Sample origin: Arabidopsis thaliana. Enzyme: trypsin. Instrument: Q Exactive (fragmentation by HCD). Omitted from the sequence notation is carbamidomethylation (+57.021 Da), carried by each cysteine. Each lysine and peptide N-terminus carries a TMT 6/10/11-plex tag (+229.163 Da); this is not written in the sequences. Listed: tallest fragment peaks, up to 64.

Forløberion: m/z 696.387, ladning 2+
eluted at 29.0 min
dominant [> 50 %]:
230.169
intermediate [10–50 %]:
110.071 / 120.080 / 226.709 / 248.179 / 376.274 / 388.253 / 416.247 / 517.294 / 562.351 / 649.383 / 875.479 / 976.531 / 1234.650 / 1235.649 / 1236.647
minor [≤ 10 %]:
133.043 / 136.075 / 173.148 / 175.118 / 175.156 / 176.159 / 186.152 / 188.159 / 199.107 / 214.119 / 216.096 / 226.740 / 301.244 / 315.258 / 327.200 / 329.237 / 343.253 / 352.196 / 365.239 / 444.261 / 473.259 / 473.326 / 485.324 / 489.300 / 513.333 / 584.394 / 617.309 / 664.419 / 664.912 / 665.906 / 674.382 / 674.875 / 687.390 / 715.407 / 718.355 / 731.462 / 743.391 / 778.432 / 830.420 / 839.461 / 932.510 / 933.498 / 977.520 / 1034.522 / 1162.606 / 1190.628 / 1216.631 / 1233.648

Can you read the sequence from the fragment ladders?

Given a precursor m/z of 696.387 and a charge of 2+, the neutral mass equals 1390.759 Da.

y series, C-terminal end first, starting from the mass of water plus a proton (19.018):
y1 376.274: +357.256 = K(+229.16)
y2 562.351: +186.077 = W
y3 649.383: +87.032 = S
y4 778.432: +129.049 = E
y5 875.479: +97.047 = P
y6 976.531: +101.052 = T
MH+ exceeds the last y ion by 415.24, corresponding to W with the terminal +229.16

With a proton (1.007) as the starting point, the b ladder from the N-terminus reads:
b1 416.247: +415.240 = W with the terminal +229.16
b2 517.294: +101.047 = T
b4 743.391: +226.097 = a gap consistent with E + P
b5 830.420: +87.029 = S
Step from the final b ion to the whole peptide (MH+ - H2O): 543.34 = a gap consistent with K(+229.16) + W

The matched peptide reads WTPESWK and has a calculated mass of 1390.765 Da.

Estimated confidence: almost certain
Assignments: 230.17 (whole tag), 376.27 (y1), 388.25 (a1), 416.25 (b1), 489.30 (a2), 517.29 (b2), 562.35 (y2), 649.38 (y3), 743.39 (b4), 778.43 (y4), 830.42 (b5), 875.48 (y5), 976.53 (y6), 977.52 (y6 M+1)